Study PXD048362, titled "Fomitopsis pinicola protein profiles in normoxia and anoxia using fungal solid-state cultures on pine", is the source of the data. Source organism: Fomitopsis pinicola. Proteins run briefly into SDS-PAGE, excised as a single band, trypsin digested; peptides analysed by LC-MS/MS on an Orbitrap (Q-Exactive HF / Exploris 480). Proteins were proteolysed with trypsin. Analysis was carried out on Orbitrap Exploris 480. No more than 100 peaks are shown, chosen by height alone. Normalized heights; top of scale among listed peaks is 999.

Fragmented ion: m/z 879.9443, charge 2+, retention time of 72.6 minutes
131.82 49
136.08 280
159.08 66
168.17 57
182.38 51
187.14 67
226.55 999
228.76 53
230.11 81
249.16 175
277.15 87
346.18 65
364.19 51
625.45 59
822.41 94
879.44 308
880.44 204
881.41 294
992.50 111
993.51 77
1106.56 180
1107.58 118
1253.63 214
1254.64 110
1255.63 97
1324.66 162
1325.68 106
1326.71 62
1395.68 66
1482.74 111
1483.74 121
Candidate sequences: {"LYSAAFNLGARPTGSSF": "90%"}
Theoretical neutral mass: 1757.8737 Da
Mass error: +0.2 ppm
Share of listed intensity explained: 49%
Bonds covered: 7 of 16
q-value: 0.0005
Precursor neutral mass: 1757.874 Da
Cleavage: one end was not made by the enzyme
Explained peaks:
ion	m/z
y8	822.41
y10	992.50
y11	1106.56
y12	1253.63
y13	1324.66
y14	1395.68
y15	1482.74
b2	277.15
b3	364.19
b3-H2O	346.18
a2	249.16
internal-SA	159.08
internal-SAA	230.11
Y immonium	136.08
y10 isotope	993.51
y12 isotope	1254.64
y12 2nd isotope	1255.63
y13 isotope	1325.68
y15 isotope	1483.74